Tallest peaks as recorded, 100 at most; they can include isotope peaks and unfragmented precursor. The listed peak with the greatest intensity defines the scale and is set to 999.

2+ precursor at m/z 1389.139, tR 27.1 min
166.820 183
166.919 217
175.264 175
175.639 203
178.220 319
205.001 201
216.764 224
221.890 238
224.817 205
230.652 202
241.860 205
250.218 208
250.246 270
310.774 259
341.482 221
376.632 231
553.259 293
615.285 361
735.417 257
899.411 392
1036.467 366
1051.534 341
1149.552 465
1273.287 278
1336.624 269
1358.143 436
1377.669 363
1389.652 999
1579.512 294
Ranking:
1. SGLGHYFHHIEVM[Oxidation]SDKQEIDYQK (prob. 0.90)
Mods: oxidation on M13; Backbone bonds with an ion: 7 of 22; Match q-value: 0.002; Protein: Haloacid dehalogenase domain protein hydrolase (Fjoh_0862, A5FLL7); Residues: 143-165; Order not fixed by the main ion series: S1-Y6, F7-H8, E11-V12, M13-D15, K16-I19, D20-K23
Peak identities: 553.259 y4, 1051.534 y8, 615.285 b6, 899.411 b8, 1036.467 b9, 1149.552 b10, 1377.669 b12, 1336.624 y22-H2O++

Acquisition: The sample comes from Flavobacterium johnsoniae UW101. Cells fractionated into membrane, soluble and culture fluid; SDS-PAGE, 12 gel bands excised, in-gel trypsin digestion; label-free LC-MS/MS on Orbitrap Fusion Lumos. Sample conditions: strain: UW101; material: soluble fraction; extract: SDS-PAGE gel bands, trypsin digest. The sample was digested using trypsin. Instrument of acquisition: Orbitrap Fusion Lumos.